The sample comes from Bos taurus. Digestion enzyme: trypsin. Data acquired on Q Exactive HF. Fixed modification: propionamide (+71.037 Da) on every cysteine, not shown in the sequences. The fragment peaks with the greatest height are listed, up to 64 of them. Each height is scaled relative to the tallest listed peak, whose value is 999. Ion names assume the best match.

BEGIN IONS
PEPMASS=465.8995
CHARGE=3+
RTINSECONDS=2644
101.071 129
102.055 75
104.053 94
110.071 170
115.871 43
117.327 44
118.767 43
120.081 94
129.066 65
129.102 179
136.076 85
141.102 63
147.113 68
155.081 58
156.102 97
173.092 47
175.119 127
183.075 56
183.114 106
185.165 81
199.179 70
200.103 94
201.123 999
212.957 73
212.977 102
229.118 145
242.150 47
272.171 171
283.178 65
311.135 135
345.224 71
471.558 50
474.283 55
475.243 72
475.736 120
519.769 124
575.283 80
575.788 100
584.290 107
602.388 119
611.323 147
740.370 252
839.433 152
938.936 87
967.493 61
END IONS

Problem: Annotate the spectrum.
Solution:
- 101.07: Imm-Q
- 102.06: Imm-E
- 110.07: Imm-H
- 175.12: y1
- 200.10: internal-AQ
- 201.12: a2
- 229.12: b2
- 345.22: y3
- 475.24: y8-H2O++
- 475.74: y8-NH3++
- 519.77: y9++
- 575.28: y10-H2O++
- 575.79: y10-H2O++ 13C
- 584.29: y10++
- 611.32: y5
- 740.37: y6
- 839.43: y7
- 967.49: y8

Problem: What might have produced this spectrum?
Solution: DIEAQVEHEGLR 0.99

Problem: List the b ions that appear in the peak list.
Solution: b2.